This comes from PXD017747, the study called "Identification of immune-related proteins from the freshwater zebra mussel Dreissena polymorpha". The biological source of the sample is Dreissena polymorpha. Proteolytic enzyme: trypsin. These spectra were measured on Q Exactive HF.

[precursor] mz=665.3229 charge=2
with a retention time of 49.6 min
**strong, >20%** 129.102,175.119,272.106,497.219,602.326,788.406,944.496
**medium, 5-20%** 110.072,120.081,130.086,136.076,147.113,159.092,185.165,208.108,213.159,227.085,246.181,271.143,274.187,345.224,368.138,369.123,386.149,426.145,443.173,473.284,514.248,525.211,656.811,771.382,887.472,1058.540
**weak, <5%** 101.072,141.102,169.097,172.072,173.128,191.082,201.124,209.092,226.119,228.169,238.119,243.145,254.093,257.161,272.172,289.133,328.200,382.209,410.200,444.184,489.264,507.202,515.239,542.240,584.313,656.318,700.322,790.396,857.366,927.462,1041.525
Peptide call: none found
Neutral mass: 1328.631 Da